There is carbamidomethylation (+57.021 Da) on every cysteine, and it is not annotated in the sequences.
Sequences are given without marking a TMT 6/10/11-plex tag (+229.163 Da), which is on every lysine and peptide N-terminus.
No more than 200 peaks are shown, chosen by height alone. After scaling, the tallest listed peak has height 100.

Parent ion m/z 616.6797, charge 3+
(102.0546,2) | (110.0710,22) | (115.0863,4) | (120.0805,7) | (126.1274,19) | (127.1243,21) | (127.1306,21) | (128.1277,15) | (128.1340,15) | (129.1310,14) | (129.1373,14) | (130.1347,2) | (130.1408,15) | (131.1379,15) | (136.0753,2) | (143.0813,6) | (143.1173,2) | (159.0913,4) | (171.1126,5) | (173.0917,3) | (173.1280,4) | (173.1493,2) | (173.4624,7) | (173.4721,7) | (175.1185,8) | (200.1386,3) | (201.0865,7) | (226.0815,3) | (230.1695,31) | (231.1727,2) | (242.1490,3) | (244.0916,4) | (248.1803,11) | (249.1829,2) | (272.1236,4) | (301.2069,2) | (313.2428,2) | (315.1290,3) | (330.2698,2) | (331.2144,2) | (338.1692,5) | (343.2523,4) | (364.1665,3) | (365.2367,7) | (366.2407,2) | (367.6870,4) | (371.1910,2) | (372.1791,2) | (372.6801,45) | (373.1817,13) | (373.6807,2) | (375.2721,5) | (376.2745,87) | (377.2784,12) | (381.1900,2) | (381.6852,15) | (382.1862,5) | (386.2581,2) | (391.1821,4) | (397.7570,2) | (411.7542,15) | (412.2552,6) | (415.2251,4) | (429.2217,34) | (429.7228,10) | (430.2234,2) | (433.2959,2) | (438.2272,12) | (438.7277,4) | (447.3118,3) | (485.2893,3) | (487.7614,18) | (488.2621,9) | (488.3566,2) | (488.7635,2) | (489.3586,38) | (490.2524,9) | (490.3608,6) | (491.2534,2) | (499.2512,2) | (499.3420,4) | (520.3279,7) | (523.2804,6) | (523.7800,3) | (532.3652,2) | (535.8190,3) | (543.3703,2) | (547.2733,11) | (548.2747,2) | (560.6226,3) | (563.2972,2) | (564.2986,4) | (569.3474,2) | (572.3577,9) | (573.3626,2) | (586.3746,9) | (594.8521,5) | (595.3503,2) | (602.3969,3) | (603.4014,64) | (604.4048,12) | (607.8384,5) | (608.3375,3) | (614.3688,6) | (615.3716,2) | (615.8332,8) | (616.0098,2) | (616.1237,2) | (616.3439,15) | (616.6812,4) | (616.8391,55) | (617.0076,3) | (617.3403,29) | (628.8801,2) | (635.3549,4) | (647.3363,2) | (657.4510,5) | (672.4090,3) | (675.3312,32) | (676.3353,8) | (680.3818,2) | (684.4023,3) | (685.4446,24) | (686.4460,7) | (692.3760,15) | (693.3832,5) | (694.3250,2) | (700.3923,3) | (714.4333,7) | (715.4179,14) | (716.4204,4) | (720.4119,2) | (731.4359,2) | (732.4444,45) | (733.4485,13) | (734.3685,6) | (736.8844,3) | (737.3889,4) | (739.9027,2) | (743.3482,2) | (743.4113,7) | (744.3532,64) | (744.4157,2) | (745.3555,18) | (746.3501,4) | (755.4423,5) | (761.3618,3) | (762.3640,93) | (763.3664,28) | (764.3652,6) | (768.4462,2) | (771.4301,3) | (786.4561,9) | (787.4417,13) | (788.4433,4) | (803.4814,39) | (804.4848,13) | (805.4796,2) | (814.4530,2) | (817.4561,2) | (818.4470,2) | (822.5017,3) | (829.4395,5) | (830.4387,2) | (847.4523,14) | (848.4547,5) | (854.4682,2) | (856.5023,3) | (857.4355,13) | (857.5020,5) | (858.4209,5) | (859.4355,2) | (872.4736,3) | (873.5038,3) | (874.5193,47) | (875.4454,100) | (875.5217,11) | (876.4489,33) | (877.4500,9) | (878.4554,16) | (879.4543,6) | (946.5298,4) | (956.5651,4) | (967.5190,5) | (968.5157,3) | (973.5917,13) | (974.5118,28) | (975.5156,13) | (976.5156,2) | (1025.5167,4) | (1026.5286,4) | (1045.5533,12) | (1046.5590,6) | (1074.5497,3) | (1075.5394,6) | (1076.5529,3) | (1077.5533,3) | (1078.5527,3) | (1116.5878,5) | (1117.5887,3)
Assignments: nothing assigned
Rank 1: no confident match
Neutral mass: 1847.017 Da

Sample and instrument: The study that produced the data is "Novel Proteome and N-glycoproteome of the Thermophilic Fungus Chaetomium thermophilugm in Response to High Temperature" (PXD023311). The sample is from Thermochaetoides thermophila. The sample: strain: CGMCC 3.17990; material: mycelium; medium: CCM medium; time: 3 days growth; temperature: 30, 50 and 55 °C mixed in one TMT set; fraction: 18. Proteins were cut into peptides with trypsin. Fragmentation: HCD; instrument: Q Exactive Plus.